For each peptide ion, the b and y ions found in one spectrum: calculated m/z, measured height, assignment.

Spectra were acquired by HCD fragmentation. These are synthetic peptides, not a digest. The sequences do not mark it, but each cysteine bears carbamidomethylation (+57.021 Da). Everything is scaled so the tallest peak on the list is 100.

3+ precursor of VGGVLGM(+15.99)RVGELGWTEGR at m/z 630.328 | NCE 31
(157.097,23)(b2) (175.119,7)(y1)
(214.119,56)(b3) (232.140,18)(y2)
(313.187,20)(b4) (361.183,5)(y3)
(409.711,1)(y7^2) (426.271,4)(b5)
(462.231,18)(y4) (630.328,23)(b7)
(648.310,13)(y5) (703.846,6)(y12^2)
(705.331,35)(y6) (732.357,86)(y13^2)
(788.899,100)(y14^2) (818.416,14)(y7)
(838.433,8)(y15^2) (866.944,26)(y16^2)
(895.454,71)(y17^2) (947.458,2)(y8)
(1004.480,11)(y9) (1071.562,2)(b11)
(1103.548,3)(y10)

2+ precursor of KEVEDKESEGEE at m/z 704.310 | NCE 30
(148.060,38)(y1) (357.213,51)(b3)
(486.256,19)(b4) (601.283,55)(b5)
(630.783,97)(b11^2) (729.378,19)(b6)
(922.364,48)(y8) (945.452,27)(b8)
(1051.406,48)(y9) (1074.495,29)(b9)
(1150.475,100)(y10) (1279.517,75)(y11)

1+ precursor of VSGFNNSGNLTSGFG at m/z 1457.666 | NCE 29
(468.209,15)(y5) (619.283,32)(b6)
(706.315,15)(b7) (877.380,40)(b9)
(990.464,100)(b10) (1091.512,23)(b11)
(1271.565,16)(y13)